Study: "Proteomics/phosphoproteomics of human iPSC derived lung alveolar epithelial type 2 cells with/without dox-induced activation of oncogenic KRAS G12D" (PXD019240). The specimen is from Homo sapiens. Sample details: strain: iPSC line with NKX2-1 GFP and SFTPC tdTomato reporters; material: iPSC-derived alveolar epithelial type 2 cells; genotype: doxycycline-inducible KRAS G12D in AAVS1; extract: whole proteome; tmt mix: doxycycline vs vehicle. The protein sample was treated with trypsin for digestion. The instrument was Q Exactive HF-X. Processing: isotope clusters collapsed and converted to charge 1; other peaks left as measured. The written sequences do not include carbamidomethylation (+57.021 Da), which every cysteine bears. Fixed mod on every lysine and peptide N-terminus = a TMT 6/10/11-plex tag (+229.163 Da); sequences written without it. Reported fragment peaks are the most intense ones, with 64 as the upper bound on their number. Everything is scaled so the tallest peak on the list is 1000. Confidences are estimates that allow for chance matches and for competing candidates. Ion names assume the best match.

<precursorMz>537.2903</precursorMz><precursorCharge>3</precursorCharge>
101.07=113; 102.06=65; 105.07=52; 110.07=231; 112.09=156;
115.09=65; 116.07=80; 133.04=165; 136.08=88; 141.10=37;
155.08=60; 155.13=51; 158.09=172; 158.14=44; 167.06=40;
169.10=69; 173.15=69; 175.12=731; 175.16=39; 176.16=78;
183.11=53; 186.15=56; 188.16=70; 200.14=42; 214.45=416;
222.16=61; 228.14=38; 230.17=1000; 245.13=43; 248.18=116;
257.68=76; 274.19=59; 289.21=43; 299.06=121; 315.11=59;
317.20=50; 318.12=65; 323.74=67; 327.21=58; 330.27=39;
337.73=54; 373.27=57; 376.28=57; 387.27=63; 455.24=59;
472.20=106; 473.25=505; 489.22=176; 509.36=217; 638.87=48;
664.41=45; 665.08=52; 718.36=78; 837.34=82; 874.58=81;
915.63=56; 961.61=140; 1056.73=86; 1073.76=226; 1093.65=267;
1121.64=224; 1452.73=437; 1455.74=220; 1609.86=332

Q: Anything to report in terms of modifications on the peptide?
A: No.

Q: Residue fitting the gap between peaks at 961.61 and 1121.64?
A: With a residue mass of 160.03, cysteine (C) with carbamidomethylation matches the gap of 160.03.

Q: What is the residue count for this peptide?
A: Residues: 10.

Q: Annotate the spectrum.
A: 112.09 is Imm-R-NH3 | 133.04 is Imm-C(cam) | 158.09 is y1-NH3+ | 175.12 is y1+ | 230.17 is tag ion | 289.21 is a1+ | 315.11 is internal-CPG | 317.20 is b1+ | 318.12 is y2-NH3+ | 337.73 is b2++ | 387.27 is b3++ | 472.20 is y4-NH3+ | 489.22 is y4+ | 837.34 is y7+ | 874.58 is b4+ | 961.61 is b5+ | 1093.65 is a6+ | 1121.64 is b6+ | 1609.86 is precursor+

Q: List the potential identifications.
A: SKVTSCPGCR (0.99)

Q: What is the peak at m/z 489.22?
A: Ion y4+ is the peak at m/z 489.22: the last 4 residues (PGCR), charge 1+.

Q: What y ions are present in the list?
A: y1, y4 and y7.

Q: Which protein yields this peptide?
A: GATOR2 complex protein MIOS (MIOS, Q9NXC5), residues 770 to 779.